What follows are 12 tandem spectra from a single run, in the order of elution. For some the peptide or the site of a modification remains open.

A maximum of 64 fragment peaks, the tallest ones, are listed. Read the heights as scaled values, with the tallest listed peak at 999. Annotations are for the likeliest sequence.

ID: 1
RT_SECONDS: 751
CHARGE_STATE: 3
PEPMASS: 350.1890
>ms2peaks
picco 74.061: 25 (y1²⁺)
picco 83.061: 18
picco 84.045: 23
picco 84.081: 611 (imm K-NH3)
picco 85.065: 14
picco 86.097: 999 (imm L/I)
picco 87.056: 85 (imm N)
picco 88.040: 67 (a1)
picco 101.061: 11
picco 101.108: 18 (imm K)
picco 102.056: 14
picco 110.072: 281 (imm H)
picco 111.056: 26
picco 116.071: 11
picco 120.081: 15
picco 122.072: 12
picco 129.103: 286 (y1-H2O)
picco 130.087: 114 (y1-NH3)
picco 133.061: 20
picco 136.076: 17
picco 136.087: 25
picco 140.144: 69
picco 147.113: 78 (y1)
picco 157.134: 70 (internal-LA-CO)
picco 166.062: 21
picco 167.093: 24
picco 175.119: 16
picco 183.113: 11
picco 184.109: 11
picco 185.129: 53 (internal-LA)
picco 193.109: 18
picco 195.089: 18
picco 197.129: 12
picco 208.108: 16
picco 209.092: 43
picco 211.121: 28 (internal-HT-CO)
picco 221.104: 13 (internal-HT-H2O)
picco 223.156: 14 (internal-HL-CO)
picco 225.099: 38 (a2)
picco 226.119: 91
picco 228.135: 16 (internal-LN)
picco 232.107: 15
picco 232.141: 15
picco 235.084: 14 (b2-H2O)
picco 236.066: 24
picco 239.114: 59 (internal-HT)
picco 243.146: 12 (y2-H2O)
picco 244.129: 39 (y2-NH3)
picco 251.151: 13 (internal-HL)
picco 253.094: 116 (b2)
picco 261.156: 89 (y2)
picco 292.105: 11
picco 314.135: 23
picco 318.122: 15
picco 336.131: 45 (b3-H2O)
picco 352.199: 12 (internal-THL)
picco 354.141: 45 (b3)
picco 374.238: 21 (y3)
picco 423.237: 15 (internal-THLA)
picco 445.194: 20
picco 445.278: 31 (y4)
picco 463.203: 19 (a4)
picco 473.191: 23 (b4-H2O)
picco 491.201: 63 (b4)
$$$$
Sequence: DHTHLALNK (confidence 99%)

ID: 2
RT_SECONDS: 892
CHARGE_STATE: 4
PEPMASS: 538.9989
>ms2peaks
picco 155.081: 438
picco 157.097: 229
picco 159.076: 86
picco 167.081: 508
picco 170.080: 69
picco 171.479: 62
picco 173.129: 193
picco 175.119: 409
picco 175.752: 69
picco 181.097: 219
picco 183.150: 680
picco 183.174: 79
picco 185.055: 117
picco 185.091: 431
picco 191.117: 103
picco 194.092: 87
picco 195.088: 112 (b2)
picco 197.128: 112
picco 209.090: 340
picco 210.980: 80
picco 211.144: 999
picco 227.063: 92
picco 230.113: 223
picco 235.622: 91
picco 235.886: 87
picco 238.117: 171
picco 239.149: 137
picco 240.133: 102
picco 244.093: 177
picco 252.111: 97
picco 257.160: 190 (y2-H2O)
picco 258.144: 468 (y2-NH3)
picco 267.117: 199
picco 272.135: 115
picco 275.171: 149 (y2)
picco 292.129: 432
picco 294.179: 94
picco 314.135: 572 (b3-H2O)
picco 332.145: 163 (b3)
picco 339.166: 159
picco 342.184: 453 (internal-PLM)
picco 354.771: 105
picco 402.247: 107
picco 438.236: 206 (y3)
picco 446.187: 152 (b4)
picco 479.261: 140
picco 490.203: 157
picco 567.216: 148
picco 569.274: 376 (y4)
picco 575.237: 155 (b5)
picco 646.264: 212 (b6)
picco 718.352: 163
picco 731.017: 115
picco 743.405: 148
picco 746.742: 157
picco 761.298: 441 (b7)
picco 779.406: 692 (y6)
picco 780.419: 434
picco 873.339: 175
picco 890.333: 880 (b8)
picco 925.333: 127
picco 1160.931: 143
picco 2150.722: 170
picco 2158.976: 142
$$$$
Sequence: HGHNEADEPSATQPLMYQK (confidence 99%)

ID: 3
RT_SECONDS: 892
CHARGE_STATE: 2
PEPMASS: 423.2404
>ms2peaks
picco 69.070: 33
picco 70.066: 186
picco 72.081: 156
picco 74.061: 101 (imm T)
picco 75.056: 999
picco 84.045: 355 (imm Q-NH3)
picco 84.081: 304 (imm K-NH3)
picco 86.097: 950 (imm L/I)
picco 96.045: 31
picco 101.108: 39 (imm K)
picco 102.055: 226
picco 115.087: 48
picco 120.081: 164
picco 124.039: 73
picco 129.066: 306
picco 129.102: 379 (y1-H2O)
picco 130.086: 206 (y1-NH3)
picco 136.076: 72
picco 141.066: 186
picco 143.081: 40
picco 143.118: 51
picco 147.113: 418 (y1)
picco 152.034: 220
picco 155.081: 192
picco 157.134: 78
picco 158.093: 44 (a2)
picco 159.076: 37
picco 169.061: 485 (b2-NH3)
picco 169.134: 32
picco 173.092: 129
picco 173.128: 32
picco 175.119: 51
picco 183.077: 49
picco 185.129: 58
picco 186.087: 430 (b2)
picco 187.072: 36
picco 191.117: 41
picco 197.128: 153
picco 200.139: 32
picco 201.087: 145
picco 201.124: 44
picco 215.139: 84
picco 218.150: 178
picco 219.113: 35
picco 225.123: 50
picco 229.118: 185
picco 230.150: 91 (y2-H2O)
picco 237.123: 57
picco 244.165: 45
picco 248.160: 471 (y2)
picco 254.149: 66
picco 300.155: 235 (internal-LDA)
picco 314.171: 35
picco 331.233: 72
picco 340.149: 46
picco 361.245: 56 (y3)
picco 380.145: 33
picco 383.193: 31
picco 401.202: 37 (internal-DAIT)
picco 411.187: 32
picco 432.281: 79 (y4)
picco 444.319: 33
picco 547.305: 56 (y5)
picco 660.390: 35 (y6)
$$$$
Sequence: GQLDAITK (confidence 50%) / GQLDALTK (confidence 50%)
The I/L forms fit the peaks equally well.

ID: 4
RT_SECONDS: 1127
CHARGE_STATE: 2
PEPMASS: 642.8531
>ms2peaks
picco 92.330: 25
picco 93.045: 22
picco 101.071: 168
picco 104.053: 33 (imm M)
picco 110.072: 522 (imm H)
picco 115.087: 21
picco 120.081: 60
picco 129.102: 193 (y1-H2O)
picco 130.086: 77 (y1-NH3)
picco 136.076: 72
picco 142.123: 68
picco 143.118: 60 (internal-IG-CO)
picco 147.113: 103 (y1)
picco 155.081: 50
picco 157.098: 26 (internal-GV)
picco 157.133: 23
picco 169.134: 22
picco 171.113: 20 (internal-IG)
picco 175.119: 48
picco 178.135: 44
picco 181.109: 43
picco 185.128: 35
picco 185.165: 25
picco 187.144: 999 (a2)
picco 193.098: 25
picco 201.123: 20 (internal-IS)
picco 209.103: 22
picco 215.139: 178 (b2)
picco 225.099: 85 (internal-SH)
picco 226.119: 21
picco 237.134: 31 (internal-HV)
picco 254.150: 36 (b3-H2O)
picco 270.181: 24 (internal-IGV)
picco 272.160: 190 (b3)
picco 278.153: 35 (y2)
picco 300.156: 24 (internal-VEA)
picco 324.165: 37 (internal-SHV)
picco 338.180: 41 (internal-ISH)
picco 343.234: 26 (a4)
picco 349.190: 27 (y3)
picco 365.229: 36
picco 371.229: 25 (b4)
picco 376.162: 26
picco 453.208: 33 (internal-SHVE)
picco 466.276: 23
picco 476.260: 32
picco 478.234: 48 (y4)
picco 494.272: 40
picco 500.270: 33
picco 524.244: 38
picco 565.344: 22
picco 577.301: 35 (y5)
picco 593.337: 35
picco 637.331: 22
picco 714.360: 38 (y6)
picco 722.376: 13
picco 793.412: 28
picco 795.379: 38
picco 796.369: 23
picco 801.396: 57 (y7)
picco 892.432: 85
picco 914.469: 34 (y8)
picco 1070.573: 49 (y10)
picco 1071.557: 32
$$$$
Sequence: TIGVISHVEAMK (confidence 99%)

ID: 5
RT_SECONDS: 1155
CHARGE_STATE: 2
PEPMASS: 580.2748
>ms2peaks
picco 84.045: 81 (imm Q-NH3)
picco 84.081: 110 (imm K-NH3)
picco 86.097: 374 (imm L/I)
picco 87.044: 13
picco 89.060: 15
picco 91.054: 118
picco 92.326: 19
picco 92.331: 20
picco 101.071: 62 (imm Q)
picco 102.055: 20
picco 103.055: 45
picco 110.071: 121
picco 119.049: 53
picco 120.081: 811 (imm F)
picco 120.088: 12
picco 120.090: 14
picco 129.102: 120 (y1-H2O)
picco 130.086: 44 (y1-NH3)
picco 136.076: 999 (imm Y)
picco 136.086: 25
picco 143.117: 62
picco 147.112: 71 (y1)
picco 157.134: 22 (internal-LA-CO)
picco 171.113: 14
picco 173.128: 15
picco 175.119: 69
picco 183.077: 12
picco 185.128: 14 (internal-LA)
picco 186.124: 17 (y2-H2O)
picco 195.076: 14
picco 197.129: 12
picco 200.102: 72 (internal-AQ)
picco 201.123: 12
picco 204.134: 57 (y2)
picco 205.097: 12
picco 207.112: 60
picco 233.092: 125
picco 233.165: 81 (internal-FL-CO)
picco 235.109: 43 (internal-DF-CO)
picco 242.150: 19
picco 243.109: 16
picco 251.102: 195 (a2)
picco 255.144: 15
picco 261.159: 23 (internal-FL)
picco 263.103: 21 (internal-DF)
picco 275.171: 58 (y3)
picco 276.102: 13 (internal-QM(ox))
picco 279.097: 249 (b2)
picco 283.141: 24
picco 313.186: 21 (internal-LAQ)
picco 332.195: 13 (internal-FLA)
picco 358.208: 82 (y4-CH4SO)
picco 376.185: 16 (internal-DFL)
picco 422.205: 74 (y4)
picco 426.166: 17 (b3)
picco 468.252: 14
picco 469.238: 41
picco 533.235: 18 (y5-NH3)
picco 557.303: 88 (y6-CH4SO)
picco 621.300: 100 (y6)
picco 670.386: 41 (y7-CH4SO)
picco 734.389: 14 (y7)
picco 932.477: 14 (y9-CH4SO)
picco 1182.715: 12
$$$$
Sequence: YDFLAQM(ox)AGK (confidence 99%)

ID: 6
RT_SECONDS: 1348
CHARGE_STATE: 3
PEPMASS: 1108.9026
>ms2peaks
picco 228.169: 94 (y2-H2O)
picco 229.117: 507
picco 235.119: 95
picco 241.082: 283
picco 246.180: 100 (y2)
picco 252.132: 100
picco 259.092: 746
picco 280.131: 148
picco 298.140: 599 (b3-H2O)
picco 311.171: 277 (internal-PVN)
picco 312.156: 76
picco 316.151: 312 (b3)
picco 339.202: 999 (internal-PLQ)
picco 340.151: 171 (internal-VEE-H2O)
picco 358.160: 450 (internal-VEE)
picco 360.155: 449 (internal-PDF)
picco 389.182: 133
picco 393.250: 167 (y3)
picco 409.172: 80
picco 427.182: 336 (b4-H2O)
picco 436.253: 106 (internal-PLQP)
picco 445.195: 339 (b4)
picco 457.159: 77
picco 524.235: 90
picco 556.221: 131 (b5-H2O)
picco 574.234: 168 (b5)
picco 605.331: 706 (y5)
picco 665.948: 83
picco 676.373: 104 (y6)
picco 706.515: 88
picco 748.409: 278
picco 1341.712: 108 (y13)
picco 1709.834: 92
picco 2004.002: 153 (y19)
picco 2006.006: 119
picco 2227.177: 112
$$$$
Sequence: ESVEEVPLQPVNPHSANRPPVVSDAAPDFVK (confidence 90%)

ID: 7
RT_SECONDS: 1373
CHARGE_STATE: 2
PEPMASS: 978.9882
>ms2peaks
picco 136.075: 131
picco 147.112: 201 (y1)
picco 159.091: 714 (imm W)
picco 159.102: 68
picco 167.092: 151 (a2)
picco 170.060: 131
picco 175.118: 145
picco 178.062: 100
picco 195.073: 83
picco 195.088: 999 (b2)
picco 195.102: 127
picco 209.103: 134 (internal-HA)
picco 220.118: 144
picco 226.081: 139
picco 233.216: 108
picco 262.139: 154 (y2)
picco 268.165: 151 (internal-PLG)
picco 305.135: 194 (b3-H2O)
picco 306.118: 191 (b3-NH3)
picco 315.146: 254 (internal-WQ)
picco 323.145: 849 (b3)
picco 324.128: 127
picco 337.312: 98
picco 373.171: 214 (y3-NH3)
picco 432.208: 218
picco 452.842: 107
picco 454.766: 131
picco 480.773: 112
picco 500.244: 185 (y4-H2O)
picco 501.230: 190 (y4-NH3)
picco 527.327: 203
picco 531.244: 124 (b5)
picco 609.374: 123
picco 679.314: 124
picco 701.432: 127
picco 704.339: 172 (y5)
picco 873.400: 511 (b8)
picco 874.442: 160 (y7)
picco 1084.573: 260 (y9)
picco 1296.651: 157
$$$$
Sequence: GHQHANLDPLGLWQQDK (confidence 99%)

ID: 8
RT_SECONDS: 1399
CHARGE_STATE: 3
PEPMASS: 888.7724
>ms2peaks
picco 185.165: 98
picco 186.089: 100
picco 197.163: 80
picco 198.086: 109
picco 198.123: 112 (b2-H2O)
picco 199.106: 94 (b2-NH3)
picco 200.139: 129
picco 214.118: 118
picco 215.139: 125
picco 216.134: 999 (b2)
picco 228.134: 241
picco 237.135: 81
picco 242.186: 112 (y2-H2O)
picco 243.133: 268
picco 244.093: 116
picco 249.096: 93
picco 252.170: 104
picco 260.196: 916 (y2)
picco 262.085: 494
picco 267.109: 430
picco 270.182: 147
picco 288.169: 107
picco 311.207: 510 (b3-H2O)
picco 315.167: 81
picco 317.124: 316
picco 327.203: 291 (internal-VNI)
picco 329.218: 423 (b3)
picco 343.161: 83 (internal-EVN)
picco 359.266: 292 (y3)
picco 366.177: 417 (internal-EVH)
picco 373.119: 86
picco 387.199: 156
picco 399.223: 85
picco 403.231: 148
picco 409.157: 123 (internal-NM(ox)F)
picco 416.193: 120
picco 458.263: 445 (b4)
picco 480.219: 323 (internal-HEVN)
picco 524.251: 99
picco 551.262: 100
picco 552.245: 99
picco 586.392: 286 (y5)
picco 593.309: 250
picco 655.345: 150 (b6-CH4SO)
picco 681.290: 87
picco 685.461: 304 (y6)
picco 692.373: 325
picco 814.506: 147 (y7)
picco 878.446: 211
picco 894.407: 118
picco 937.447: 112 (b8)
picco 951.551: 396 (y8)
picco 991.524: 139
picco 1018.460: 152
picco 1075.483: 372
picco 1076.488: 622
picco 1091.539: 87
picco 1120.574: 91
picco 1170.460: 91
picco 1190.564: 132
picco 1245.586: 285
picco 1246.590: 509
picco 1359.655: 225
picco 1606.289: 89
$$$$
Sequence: SKLENM(ox)FANM(ox)TEGEVHEVNIVLK (confidence 90%)

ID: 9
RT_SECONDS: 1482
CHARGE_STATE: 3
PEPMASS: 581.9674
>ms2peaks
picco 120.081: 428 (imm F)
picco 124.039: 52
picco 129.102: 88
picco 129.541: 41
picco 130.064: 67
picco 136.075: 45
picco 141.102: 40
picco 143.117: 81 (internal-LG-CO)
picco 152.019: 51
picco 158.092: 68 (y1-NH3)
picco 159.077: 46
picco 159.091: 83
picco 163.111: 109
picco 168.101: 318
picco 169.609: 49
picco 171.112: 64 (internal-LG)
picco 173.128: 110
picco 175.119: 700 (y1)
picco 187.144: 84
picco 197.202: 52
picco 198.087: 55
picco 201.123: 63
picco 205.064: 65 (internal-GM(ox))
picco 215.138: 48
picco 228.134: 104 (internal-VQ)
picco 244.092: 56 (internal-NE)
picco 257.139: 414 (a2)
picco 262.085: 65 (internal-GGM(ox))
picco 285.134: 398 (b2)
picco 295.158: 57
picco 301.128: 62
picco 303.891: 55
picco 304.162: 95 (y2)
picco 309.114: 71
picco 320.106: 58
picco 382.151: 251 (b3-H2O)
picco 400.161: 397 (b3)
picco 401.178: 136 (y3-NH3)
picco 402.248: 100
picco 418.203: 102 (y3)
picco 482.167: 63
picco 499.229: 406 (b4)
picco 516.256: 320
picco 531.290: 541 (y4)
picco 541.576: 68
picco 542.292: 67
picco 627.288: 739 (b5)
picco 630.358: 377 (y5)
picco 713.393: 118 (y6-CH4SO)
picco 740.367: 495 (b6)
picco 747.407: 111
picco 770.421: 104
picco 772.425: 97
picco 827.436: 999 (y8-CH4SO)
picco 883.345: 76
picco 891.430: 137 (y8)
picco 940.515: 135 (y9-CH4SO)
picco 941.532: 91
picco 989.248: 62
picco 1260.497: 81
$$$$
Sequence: HFDVQLLGGM(ox)VLNER (confidence 99%)

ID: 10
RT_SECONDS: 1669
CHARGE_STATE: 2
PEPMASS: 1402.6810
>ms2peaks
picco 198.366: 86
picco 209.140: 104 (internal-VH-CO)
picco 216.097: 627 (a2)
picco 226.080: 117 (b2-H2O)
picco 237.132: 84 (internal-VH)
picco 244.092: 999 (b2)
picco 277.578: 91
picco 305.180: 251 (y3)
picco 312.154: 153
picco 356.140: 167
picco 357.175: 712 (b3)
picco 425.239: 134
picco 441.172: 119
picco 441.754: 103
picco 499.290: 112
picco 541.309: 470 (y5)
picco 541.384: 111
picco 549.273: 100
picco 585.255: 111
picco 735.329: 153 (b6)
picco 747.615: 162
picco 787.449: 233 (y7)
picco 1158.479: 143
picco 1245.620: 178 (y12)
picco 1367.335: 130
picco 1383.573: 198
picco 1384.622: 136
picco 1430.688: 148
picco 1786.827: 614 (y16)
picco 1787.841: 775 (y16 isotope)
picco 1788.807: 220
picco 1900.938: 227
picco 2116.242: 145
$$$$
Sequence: NELSQYGILPEEWGGESQFVHVSAK (confidence 90%)

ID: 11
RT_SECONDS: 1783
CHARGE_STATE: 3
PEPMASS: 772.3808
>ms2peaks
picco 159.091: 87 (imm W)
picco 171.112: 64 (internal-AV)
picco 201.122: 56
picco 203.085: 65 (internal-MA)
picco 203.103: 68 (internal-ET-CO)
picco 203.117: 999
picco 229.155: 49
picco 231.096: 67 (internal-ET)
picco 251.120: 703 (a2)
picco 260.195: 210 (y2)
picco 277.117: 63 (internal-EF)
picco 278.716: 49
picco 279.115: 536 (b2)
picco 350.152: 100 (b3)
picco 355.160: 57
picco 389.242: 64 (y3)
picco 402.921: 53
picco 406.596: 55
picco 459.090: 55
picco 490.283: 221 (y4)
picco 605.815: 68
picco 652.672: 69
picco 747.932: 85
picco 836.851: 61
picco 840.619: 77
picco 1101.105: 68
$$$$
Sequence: FMAVEWDKETAQEFITEIK (confidence 90%)

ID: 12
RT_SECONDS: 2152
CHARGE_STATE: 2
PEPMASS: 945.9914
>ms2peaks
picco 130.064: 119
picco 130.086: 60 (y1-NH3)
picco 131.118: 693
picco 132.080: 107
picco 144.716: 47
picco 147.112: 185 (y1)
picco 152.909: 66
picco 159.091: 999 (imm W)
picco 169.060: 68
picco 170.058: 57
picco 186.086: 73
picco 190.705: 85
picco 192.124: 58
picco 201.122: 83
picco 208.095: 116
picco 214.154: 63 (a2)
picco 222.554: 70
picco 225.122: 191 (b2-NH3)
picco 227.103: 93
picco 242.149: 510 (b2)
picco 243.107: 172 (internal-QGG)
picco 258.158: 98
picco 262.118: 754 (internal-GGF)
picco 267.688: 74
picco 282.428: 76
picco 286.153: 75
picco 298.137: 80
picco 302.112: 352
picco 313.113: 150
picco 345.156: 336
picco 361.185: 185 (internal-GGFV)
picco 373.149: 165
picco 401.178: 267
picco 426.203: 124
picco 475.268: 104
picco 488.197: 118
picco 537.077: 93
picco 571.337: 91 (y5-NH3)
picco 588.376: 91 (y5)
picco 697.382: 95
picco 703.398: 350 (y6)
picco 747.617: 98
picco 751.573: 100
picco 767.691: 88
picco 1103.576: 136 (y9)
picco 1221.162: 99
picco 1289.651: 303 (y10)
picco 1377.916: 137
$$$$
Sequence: LQGGFVWDWVDQSLIK (confidence 90%)

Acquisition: The peptides result from digestion with trypsin. Fragmentation was carried out by HCD.